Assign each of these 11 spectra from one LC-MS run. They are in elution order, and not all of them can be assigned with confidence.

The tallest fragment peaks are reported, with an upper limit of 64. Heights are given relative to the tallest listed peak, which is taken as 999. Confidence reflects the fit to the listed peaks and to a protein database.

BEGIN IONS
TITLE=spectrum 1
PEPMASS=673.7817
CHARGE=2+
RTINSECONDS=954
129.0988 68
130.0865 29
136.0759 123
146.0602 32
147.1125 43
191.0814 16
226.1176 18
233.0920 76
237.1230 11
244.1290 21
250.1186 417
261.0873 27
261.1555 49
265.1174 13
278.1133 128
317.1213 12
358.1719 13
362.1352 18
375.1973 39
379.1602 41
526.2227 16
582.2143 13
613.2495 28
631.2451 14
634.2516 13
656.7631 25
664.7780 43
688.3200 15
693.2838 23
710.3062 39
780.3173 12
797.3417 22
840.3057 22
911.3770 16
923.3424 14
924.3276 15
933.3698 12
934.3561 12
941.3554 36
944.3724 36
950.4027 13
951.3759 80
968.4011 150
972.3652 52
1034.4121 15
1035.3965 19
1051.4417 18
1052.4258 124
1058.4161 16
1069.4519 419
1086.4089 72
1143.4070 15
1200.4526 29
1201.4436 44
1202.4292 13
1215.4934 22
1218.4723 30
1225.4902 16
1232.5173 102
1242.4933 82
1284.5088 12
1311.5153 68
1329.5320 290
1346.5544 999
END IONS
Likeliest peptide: NYTGNSPSENNK + a sodium ion in place of a proton (+21.982 Da) (site open)
Confidence in the match: 0.90
Ion assignments: 1346.5544 -> prec+; 1069.4519 -> y10+; 250.1186 -> a2+; 968.4011 -> y9+; 278.1133 -> b2+; 1052.4258 -> y10-NH3+; 136.0759 -> imm Y; 1232.5173 -> y11+; 951.3759 -> y9-NH3+; 1086.4089 -> b10+; 972.3652 -> b9+; 261.1555 -> y2+; 147.1125 -> y1+; 664.7780 -> prec-H2O++; 379.1602 -> b3+; 375.1973 -> y3+; 710.3062 -> y6+; 944.3724 -> a9+; 1200.4526 -> b11+; 130.0865 -> y1-NH3+; 613.2495 -> y5+; 261.0873 -> b2-NH3+; 693.2838 -> y6-NH3+; 1215.4934 -> y11-NH3+; 797.3417 -> y7+; 244.1290 -> y2-NH3+; 362.1352 -> b3-NH3+; 1051.4417 -> y10-H2O+; 911.3770 -> y8+; 1058.4161 -> a10+; 526.2227 -> y4+; 358.1719 -> y3-NH3+; 265.1174 -> internal-YT; 780.3173 -> y7-NH3+; 237.1230 -> internal-YT-CO

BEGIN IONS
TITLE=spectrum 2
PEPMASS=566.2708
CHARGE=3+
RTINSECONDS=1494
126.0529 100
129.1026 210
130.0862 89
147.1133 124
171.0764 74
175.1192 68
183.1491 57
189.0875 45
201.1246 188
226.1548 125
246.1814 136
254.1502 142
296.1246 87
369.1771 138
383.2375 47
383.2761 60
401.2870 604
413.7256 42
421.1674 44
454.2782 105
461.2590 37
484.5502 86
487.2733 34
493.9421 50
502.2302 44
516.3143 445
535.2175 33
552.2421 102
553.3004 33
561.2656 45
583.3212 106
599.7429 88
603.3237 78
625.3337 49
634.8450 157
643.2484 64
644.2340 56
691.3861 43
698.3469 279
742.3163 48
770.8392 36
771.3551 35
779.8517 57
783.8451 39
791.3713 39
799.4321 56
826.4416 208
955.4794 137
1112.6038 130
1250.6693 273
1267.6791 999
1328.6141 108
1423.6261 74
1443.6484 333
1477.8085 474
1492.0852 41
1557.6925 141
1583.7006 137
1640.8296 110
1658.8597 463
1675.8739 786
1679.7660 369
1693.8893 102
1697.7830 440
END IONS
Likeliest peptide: [Delta:H(2)C(2)]-INDC[Carbamidomethyl]NVEKDEAHVK
Confidence in the match: 0.85
Precursor mass error: +1.1 ppm | Cleavages seen: 12 of 13 | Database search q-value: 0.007 | Residues the ladder does not order: C4-N5
Ion assignments: 1443.6484 -> y12+; 698.3469 -> y6+; 129.1026 -> y1-H2O+; 826.4416 -> y7+; 254.1502 -> b2+; 1557.6925 -> y13+; 369.1771 -> b3+; 955.4794 -> y8+; 246.1814 -> y2+; 226.1548 -> a2+; 147.1133 -> y1+; 1328.6141 -> y11+; 583.3212 -> y5+; 454.2782 -> y4+; 130.0862 -> y1-NH3+; 643.2484 -> b5+; 742.3163 -> b6+; 383.2375 -> y3+; 413.7256 -> y7++; 770.8392 -> y13-NH3++

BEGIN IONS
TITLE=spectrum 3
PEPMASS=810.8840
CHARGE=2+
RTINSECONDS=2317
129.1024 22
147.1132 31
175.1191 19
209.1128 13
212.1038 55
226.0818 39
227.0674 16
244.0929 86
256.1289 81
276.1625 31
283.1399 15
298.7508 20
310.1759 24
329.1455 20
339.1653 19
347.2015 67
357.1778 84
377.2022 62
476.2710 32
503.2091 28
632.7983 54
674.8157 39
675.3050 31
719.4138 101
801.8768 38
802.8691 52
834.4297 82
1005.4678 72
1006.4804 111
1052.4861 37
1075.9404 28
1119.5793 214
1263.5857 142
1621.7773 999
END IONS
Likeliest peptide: QDLPNAM[Oxidation]SAAEVTEK as its M+1 isotope
Confidence in the match: 0.99
Cleavages seen: 7 of 14 | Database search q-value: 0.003 | Residues the ladder does not order: Q1-D2, P4-N5, A6-M7, S8-E11, T13-E14
Ion assignments: 1263.5857 -> y12+; 244.0929 -> b2+; 357.1778 -> b3+; 834.4297 -> y8+; 377.2022 -> y3+; 226.0818 -> b2-H2O+; 801.8768 -> prec-NH3++; 1052.4861 -> y10+; 476.2710 -> y4+; 147.1132 -> y1+; 129.1024 -> y1-H2O+; 339.1653 -> b3-H2O+; 227.0674 -> b2-NH3+; 283.1399 -> internal-PNA

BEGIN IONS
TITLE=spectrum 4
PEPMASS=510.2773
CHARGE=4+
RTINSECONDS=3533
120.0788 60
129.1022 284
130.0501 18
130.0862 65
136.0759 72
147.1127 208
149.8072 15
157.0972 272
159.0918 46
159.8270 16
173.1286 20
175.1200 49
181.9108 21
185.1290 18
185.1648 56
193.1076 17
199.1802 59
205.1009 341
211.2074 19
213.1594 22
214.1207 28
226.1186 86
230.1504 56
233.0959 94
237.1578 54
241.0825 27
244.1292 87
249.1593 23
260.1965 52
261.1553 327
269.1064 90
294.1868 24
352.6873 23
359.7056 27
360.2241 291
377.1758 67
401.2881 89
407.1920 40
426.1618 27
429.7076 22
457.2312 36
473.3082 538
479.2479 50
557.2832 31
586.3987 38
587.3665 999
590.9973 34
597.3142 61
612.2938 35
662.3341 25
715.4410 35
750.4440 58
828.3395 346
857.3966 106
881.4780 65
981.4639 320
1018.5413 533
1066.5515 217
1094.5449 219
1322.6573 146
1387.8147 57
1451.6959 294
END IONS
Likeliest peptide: TKELNEEHIVEEILVNK as its M+1 isotope
Confidence in the match: 0.99
Cleavages seen: 10 of 16 | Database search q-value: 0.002 | Residues the ladder does not order: T1-K2, E3-H8
Ion assignments: 473.3082 -> y4+; 261.1553 -> y2+; 981.4639 -> b8+; 1451.6959 -> b12+; 360.2241 -> y3+; 129.1022 -> y1-H2O+; 1094.5449 -> b9+; 1066.5515 -> a9+; 147.1127 -> y1+; 1322.6573 -> b11+; 244.1292 -> y2-NH3+; 130.0862 -> y1-NH3+; 597.3142 -> b10++; 230.1504 -> b2+; 237.1578 -> y4++; 586.3987 -> y5+; 715.4410 -> y6+

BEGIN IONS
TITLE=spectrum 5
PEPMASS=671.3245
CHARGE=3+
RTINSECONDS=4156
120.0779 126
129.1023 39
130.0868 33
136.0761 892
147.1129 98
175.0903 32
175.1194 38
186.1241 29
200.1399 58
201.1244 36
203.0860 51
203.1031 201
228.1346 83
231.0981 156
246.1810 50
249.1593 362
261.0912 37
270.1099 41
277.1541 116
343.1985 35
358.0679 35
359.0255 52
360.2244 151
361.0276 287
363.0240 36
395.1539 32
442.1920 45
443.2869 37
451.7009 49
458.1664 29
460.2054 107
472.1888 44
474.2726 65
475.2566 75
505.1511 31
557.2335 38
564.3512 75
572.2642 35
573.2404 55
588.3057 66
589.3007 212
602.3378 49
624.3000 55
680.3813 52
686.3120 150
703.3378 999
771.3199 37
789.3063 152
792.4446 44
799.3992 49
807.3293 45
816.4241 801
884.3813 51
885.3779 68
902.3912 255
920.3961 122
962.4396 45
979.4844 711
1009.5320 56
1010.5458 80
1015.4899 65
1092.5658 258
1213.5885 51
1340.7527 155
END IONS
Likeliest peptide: TEGTAMESLLYLNNN[Deamidated]NVK
Confidence in the match: 0.75
Close rivals: TEGTAMESLLYLNN[Deamidated]NNVK 0.20
Too few site-determining ions to place the modification firmly.
Ion assignments (first sequence): 703.3378 -> y6+; 136.0761 -> imm Y; 816.4241 -> y7+; 979.4844 -> y8+; 249.1593 -> internal-LY-CO; 1092.5658 -> y9+; 902.3912 -> b9-H2O+; 589.3007 -> y5+; 203.1031 -> a2+; 231.0981 -> b2+; 789.3063 -> b8-H2O+; 360.2244 -> y3+; 686.3120 -> y6-NH3+; 920.3961 -> b9+; 277.1541 -> internal-LY; 460.2054 -> b5+; 147.1129 -> y1+; 228.1346 -> internal-LN; 475.2566 -> y4+; 1015.4899 -> b10-H2O+; 200.1399 -> internal-LN-CO; 573.2404 -> b6-H2O+; 203.0860 -> internal-AM; 246.1810 -> y2+; 799.3992 -> y7-NH3+; 442.1920 -> b5-H2O+; 807.3293 -> b8+; 270.1099 -> b3-H2O+; 129.1023 -> y1-H2O+; 261.0912 -> internal-ME; 201.1244 -> internal-SL; 572.2642 -> y5-NH3+; 343.1985 -> y3-NH3+; 130.0868 -> y1-NH3+; 175.0903 -> internal-AM-CO; 458.1664 -> internal-NNN[Deamidated]N

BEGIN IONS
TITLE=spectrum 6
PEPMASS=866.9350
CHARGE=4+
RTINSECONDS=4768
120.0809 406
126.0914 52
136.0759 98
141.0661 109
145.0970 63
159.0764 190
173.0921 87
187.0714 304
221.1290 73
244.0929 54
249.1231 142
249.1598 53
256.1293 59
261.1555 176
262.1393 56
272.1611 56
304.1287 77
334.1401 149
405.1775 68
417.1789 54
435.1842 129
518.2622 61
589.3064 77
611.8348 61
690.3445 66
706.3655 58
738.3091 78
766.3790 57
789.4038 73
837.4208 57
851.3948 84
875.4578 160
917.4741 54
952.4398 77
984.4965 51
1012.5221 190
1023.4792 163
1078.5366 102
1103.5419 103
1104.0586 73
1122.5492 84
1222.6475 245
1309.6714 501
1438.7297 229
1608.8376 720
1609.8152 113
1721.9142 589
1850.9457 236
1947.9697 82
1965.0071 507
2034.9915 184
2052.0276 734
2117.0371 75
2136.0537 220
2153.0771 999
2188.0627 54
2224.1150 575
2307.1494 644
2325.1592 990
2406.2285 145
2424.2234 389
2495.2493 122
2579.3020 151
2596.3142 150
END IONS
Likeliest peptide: GEFTGTYITAVTATSNEIK[Acetyl]ESPLHGTQNTINK
Confidence in the match: 0.85
Precursor mass error: +0.1 ppm | Cleavages seen: 20 of 31 | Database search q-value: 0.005 | Residues the ladder does not order: G1-E2, G5-I8, P22-L23, G25-I30, N31-K32
Ion assignments: 2153.0771 -> y19+; 2325.1592 -> y21+; 2052.0276 -> y18+; 1608.8376 -> y14+; 2307.1494 -> y21-H2O+; 1721.9142 -> y15+; 2224.1150 -> y20+; 1965.0071 -> y17+; 1309.6714 -> y12+; 120.0809 -> imm F; 2424.2234 -> y22+; 187.0714 -> b2+; 1222.6475 -> y11+; 1850.9457 -> y16+; 1438.7297 -> y13+; 2136.0537 -> y19-NH3+; 159.0764 -> a2+; 1012.5221 -> y9+; 2034.9915 -> y18-NH3+; 261.1555 -> y2+; 1023.4792 -> b10-H2O+; 875.4578 -> y8+; 2579.3020 -> y24-NH3+; 2596.3142 -> y24+; 334.1401 -> b3+; 2406.2285 -> y22-H2O+; 249.1231 -> internal-FT; 435.1842 -> b4+; 2495.2493 -> y23+; 1103.5419 -> y20-H2O++; 1078.5366 -> b20++; 136.0759 -> imm Y; 173.0921 -> internal-TA; 851.3948 -> b8-H2O+; 1122.5492 -> b11-H2O+; 1947.9697 -> y17-NH3+; 738.3091 -> b7-H2O+; 952.4398 -> b9-H2O+; 221.1290 -> internal-FT-CO; 1104.0586 -> y20-NH3++; 145.0970 -> internal-TA-CO; 611.8348 -> y11++; 272.1611 -> internal-TAV; 244.0929 -> internal-NE; 417.1789 -> b4-H2O+; 917.4741 -> y16-NH3++; 126.0914 -> imm K(ac)-NH3

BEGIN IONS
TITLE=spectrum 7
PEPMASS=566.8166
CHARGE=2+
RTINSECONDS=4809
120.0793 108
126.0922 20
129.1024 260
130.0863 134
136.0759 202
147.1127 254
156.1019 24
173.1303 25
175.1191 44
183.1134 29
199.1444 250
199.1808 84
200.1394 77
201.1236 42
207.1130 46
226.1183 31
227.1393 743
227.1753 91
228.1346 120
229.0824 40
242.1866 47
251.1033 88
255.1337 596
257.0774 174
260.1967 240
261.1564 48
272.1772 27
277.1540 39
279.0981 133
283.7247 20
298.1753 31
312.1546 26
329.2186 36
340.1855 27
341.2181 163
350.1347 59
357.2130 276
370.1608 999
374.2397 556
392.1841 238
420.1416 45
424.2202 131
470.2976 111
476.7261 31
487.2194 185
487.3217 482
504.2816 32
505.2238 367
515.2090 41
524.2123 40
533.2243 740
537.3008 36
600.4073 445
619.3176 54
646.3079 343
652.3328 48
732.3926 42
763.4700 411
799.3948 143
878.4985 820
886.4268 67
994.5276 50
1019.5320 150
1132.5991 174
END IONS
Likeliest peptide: [Delta:H(2)C(2)]-IDDYLINLK
Confidence in the match: 0.90
Precursor mass error: +0.9 ppm | Cleavages seen: 7 of 8 | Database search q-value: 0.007 | Residues the ladder does not order: I1-D2
Ion assignments: 370.1608 -> b3+; 878.4985 -> y7+; 227.1393 -> a2+; 533.2243 -> b4+; 255.1337 -> b2+; 374.2397 -> y3+; 487.3217 -> y4+; 600.4073 -> y5+; 763.4700 -> y6+; 646.3079 -> b5+; 357.2130 -> y3-NH3+; 129.1024 -> y1-H2O+; 147.1127 -> y1+; 260.1967 -> y2+; 392.1841 -> internal-DYL; 136.0759 -> imm Y; 341.2181 -> internal-LIN; 130.0863 -> y1-NH3+; 279.0981 -> internal-DY; 228.1346 -> internal-IN; 470.2976 -> y4-NH3+; 227.1753 -> internal-LI; 251.1033 -> internal-DY-CO; 199.1808 -> internal-LI-CO; 200.1394 -> internal-IN-CO; 242.1866 -> y2-H2O+; 515.2090 -> b4-H2O+; 277.1540 -> internal-YL; 504.2816 -> internal-YLIN

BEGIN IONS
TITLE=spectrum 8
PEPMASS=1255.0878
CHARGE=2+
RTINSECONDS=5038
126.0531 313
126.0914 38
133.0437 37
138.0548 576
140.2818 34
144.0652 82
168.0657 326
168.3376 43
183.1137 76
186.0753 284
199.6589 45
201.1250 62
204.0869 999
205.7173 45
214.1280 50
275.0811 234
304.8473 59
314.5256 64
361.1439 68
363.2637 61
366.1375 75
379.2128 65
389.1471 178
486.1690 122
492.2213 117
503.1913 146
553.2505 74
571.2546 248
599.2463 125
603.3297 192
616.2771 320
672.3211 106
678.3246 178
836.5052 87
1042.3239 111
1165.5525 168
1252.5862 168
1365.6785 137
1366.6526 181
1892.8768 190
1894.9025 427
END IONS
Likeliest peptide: N[Deamidated]LC[Carbamidomethyl]NIPC[Carbamidomethyl]SALLSSDITASVNC[Carbamidomethyl]AK
Confidence in the match: 0.80
Close rivals: NLC[Carbamidomethyl]N[Deamidated]IPC[Carbamidomethyl]SALLSSDITASVNC[Carbamidomethyl]AK 0.05
Too few site-determining ions to place the modification firmly.
Ion assignments (first sequence): 616.2771 -> b5+; 678.3246 -> y6+; 389.1471 -> b3+; 1252.5862 -> y12+; 1165.5525 -> y11+; 503.1913 -> b4+; 1365.6785 -> y13+; 599.2463 -> b5-NH3+; 486.1690 -> b4-NH3+; 492.2213 -> y4+; 201.1250 -> a2+; 133.0437 -> imm C(cam)

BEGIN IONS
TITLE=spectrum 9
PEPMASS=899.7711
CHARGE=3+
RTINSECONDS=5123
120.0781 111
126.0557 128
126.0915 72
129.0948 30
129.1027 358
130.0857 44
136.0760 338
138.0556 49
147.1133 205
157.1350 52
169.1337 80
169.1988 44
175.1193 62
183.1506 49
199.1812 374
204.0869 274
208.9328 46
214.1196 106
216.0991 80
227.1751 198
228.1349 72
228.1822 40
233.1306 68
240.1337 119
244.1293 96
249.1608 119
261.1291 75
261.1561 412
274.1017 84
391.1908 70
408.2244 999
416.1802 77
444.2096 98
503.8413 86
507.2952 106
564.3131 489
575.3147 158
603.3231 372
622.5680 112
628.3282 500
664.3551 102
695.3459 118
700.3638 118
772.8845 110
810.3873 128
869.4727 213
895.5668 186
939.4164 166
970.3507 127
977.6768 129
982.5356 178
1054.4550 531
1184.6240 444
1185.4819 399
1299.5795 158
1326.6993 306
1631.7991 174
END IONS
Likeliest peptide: LIEKQEAGLSDAAAIMDEDMGVFNK as its M+2 isotope
Confidence in the match: 0.99
Cleavages seen: 15 of 24 | Residues the ladder does not order: E3-G8, L9-D11, A14-I15
Ion assignments: 408.2244 -> y3+; 1054.4550 -> y9+; 628.3282 -> b12++; 564.3131 -> y5+; 1184.6240 -> b11+; 261.1561 -> y2+; 1185.4819 -> y10+; 199.1812 -> a2+; 129.1027 -> y1-H2O+; 1326.6993 -> b13+; 869.4727 -> b8+; 147.1133 -> y1+; 227.1751 -> b2+; 939.4164 -> y8+; 810.3873 -> y7+; 695.3459 -> y6+; 120.0781 -> imm F; 507.2952 -> y4+; 214.1196 -> internal-AAA; 244.1293 -> y2-NH3+; 274.1017 -> internal-SDA; 391.1908 -> y3-NH3+; 130.0857 -> y1-NH3+

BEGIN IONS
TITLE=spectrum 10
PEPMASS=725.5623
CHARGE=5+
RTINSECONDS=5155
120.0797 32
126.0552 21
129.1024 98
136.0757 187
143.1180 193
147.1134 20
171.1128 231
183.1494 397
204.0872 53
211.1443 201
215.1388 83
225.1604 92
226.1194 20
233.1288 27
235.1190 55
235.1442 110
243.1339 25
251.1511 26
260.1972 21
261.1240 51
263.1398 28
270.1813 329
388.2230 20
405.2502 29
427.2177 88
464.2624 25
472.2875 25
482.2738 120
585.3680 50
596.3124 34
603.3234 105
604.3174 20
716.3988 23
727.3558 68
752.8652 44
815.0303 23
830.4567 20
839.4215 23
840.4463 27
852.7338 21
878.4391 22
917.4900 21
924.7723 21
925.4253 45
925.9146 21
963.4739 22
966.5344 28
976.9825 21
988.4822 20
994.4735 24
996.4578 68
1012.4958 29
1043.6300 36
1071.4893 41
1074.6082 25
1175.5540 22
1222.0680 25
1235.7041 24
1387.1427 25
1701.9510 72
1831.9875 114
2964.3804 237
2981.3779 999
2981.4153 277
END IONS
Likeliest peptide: GIVYPLPLTDIHNSLAADNDKNSYGDLMNPHTK
Confidence in the match: 0.90
Precursor mass error: +0.7 ppm | Cleavages seen: 11 of 32 | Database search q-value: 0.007 | Residues the ladder does not order: G1-I2, Y4-L6, P7-D20, K21-S23, G25-D26, P30-T32
Ion assignments: 270.1813 -> b3+; 2981.4153 -> y27+; 2964.3804 -> y27-NH3+; 171.1128 -> b2+; 143.1180 -> a2+; 136.0757 -> imm Y; 482.2738 -> y4+; 129.1024 -> y1-H2O+; 427.2177 -> internal-PLTD; 727.3558 -> y6+; 752.8652 -> y13++; 596.3124 -> y5+; 1012.4958 -> y9+; 840.4463 -> y7+; 233.1288 -> y4-NH3++; 464.2624 -> y4-H2O+; 994.4735 -> y27+++; 1175.5540 -> y10+; 147.1134 -> y1+

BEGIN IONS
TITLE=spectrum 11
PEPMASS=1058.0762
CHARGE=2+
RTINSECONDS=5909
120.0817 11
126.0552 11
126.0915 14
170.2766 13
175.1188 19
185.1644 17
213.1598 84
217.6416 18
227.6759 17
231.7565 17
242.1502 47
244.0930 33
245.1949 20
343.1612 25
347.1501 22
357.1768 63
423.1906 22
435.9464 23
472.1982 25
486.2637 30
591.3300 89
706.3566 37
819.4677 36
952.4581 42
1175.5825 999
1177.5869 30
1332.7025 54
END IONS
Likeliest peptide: VLLQDLTGVPC[Carbamidomethyl]IVDLATMR as its M+1 isotope
Confidence in the match: 0.85
Cleavages seen: 5 of 18 | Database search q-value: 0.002 | Residues the ladder does not order: V1-L2, L3-V9, P10-V13, L15-M18
Ion assignments: 1175.5825 -> y10+; 591.3300 -> y5+; 213.1598 -> b2+; 357.1768 -> internal-LQD; 242.1502 -> internal-LQ; 706.3566 -> y6+; 244.0930 -> internal-QD; 175.1188 -> y1+; 185.1644 -> a2+

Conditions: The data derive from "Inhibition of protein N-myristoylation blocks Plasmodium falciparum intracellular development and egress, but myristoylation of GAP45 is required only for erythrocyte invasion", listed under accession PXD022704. Species of origin: Plasmodium falciparum 3D7. Saponin-lysed parasites; YnMyr-labelled proteins clicked to AzTB biotin, neutravidin-enriched, reduced, alkylated, on-bead trypsin digested, StageTip desalted; nanoLC C18 50 cm, Q Exactive DDA HCD, label-free quantification. Recorded for this sample: strain: 3D7; material: schizont-stage parasites (saponin-lysed infected erythrocytes); treatment: vehicle (DMSO); time: 11 hours labelling, 34 to 45 hours post-invasion; medium: RPMI 1640 with Albumax II; extract: YnMyr-labelled proteins, neutravidin enriched. Digestion enzyme: trypsin. Acquisition instrument: Q Exactive.